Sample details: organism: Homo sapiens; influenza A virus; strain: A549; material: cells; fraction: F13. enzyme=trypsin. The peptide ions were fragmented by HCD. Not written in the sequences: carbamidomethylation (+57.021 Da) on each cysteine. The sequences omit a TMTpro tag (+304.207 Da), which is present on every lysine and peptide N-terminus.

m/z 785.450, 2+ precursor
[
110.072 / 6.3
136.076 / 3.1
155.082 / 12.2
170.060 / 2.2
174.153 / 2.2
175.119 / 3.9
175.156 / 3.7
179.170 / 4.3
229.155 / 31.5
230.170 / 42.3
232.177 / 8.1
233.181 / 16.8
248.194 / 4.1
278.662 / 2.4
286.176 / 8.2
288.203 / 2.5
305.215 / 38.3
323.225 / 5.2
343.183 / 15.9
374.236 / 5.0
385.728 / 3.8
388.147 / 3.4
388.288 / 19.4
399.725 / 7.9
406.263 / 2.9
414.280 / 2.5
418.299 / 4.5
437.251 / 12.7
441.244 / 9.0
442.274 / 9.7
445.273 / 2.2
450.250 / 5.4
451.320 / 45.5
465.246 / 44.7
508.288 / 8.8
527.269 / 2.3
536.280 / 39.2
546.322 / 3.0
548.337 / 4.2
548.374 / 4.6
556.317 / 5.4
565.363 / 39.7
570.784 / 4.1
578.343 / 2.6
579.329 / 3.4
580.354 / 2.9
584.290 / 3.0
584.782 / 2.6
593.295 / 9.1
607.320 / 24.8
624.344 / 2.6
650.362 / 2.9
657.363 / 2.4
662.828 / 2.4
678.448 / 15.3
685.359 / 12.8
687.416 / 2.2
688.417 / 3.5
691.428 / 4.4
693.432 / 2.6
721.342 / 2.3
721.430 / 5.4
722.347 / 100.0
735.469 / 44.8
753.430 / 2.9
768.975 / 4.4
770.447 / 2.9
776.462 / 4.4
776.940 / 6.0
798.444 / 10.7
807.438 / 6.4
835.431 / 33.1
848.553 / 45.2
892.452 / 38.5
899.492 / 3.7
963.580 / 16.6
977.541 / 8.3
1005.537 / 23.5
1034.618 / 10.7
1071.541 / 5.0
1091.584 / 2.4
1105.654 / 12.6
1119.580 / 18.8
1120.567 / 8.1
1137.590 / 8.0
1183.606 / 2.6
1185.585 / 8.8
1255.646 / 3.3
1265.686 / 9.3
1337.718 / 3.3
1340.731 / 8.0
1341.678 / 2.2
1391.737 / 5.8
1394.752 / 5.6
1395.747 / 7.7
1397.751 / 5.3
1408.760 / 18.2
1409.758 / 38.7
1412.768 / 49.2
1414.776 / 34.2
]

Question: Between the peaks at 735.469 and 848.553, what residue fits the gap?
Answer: The spacing of 113.084 matches leucine or isoleucine (L/I), whose residue mass is 113.084.

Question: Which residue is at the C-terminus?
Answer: Residue: lysine (K).

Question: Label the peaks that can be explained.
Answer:
- y1 +K, 451.320
- y2 +N, 565.363
- y3 +L, 678.448
- y4 +G, 735.469
- y5 +L, 848.553
- y6 +D, 963.580
- y7 +A, 1034.618
- y8 +A, 1105.654
- b1 +C, 465.246
- b2 +A, 536.280
- b3 +A, 607.320
- b4 +D, 722.347
- b5 +L, 835.431
- b6 +G, 892.452
- b7 +L, 1005.537
- b8 +N, 1119.580
- y2-NH3, 548.337
- a1, 437.251
- a2, 508.288
- a3, 579.329
- a5, 807.438
- a7, 977.541
- a8, 1091.584
- parent-NH3++, 776.940
- tag ion, 305.215

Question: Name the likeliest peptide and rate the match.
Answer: CAADLGLNK (confidence 99%)

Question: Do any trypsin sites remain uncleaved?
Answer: There are none.

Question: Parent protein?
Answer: Adenosine 5'-monophosphoramidase HINT1 (HINT1, P49773, Homo sapiens), residues 84 to 92.

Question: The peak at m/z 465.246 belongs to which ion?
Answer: m/z 465.246 is b1: the first residue (C), charge 1+.

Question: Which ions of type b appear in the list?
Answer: b1, b2, b3, b4, b5, b6, b7 and b8.